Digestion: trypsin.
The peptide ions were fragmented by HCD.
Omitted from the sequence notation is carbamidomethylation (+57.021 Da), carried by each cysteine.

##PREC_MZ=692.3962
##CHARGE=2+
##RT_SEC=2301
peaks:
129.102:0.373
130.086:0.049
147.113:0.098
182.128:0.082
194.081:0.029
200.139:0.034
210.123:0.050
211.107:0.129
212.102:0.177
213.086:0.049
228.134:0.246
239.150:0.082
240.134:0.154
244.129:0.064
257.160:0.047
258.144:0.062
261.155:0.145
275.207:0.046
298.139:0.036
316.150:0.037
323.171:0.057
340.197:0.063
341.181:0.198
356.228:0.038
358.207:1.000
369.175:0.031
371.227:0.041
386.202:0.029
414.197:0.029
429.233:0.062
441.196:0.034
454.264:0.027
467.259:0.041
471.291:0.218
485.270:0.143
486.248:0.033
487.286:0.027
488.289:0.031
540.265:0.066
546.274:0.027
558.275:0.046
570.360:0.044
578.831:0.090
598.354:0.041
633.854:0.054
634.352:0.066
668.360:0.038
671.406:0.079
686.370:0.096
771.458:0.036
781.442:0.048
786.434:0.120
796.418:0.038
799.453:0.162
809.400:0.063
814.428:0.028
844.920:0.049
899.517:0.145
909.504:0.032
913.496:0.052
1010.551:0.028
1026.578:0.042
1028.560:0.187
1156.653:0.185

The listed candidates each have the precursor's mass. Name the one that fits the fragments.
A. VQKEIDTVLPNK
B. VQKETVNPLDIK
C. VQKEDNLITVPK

Answer: A (VQKEIDTVLPNK). The b and y ion matches total 18 for A, 8 for B and 8 for C.

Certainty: near certain, 99%
Peak identities: {"129.102": "y1-H2O", "130.086": "y1-NH3", "147.113": "y1", "200.139": "a2", "210.123": "b2-H2O", "211.107": "b2-NH3", "212.102": "int PN", "228.134": "b2", "240.134": "int KE-H2O", "244.129": "y2-NH3", "257.160": "int QK", "258.144": "int KE", "261.155": "y2", "298.139": "int DTV-H2O", "316.150": "int DTV", "340.197": "y3-H2O", "341.181": "y3-NH3", "356.228": "b3", "358.207": "y3", "371.227": "int KEI", "386.202": "int QKE", "429.233": "int IDTV", "454.264": "y4-NH3", "467.259": "b4-H2O", "471.291": "y4", "485.270": "b4", "570.360": "y5", "578.831": "y10^2", "598.354": "b5", "633.854": "y11-H2O^2", "634.352": "y11-NH3^2", "671.406": "y6", "786.434": "y7", "796.418": "b7-H2O", "814.428": "b7", "899.517": "y8", "913.496": "b8", "1010.551": "y9-H2O", "1026.578": "b9", "1028.560": "y9", "1156.653": "y10"}